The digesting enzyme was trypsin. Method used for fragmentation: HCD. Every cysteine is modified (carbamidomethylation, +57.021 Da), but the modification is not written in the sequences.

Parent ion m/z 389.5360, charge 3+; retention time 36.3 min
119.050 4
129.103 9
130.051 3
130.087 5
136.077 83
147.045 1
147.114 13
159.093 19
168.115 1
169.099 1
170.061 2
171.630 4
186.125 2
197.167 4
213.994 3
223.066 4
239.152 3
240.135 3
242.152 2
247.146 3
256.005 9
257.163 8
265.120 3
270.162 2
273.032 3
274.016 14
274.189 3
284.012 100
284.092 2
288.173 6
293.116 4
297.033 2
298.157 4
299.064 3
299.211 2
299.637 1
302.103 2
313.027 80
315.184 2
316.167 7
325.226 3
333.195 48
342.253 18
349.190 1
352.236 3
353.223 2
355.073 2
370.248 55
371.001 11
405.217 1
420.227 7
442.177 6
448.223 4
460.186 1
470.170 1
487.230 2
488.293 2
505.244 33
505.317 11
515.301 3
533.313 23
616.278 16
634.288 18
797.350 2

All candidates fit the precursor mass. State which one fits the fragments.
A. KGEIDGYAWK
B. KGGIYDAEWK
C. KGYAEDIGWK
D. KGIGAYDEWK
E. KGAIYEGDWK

KGAIYEGDWK (E). Per candidate, the matched b and y ions number 3 for A, 3 for B, 5 for C, 4 for D and 10 for E.

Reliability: 99%
Matched peaks: 129.103 -> y1-H2O, 130.087 -> y1-NH3, 136.077 -> Imm-Y, 147.114 -> y1, 159.093 -> Imm-W, 168.115 -> b2-H2O, 169.099 -> b2-NH3, 186.125 -> b2, 239.152 -> b3-H2O, 240.135 -> b3-NH3, 242.152 -> internal GAI, 257.163 -> b3, 265.120 -> internal YE-CO, 284.092 -> internal EGD-H2O, 293.116 -> internal YE, 302.103 -> internal EGD, 315.184 -> y2-H2O, 316.167 -> y2-NH3, 333.195 -> y2, 342.253 -> a4, 352.236 -> b4-H2O, 353.223 -> b4-NH3, 370.248 -> b4, 405.217 -> internal GAIY, 448.223 -> y3, 487.230 -> y4-H2O, 505.244 -> y4, 505.317 -> a5, 515.301 -> b5-H2O, 533.313 -> b5, 616.278 -> y5-H2O, 634.288 -> y5, 797.350 -> y6